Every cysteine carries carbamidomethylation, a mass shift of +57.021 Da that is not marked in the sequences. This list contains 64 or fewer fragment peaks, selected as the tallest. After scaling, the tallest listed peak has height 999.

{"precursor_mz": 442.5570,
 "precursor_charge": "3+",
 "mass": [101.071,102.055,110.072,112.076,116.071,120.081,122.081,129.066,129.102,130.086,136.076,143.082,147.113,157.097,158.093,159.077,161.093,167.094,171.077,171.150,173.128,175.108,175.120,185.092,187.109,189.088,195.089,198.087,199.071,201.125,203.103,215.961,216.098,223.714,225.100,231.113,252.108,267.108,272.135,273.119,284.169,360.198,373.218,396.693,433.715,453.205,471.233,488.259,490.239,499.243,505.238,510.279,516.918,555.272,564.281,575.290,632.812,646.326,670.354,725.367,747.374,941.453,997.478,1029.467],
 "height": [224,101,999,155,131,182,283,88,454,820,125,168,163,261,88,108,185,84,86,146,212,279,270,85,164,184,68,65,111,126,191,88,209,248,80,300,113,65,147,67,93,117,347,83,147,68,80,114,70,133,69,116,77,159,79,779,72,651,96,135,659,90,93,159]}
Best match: ISQSGQSQHPTR (near certain)
Theoretical neutral mass: 1324.6484 Da
Share of listed intensity explained: 23%
Bond coverage: 6 of 11
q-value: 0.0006
From protein: Serine/threonine-protein kinase KIN2 (KIN2, P13186)
Taxon: Saccharomyces cerevisiae
Observed mass: 1324.649 Da
Ions assigned:
101.071 imm. Q
110.072 imm. H
158.093 y1-NH3
173.128 a2
175.120 y1
201.125 b2
273.119 internal QSG
373.218 y3
490.239 y9-H2O++
499.243 y9++
510.279 y4
725.367 y6
997.478 y9

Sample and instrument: Organisms in this study: Chlamydomonas reinhardtii and Saccharomyces cerevisiae. Cleavage enzyme: trypsin. Measured on Q Exactive HF. The software merged each recognised isotope cluster into one peak at charge 1.